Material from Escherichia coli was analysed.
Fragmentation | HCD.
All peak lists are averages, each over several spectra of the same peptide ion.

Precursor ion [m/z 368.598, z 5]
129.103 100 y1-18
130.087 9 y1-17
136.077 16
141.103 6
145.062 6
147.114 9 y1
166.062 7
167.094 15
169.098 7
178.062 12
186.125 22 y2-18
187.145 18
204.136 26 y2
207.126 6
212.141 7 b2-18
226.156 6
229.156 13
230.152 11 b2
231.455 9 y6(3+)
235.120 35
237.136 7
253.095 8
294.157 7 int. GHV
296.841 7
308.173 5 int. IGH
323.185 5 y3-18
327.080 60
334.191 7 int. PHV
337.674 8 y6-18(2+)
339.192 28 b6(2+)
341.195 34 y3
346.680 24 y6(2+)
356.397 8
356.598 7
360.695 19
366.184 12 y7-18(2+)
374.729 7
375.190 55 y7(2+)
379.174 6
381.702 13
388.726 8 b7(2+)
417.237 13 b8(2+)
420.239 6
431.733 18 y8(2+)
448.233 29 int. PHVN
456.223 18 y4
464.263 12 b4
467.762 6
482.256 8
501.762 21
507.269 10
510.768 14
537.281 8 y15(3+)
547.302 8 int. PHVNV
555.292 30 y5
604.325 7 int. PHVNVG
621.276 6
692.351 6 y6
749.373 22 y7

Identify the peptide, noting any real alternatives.
TKPHVNVGT(+43.01)IGHVDHGK
Reliability: 99%

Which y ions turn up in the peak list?
y1, y2, y3, y4, y5, y6, y7, y8 and y15.

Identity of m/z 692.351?
For m/z 692.351, the assignment is y6: the last 6 residues (HVDHGK), charge 1+.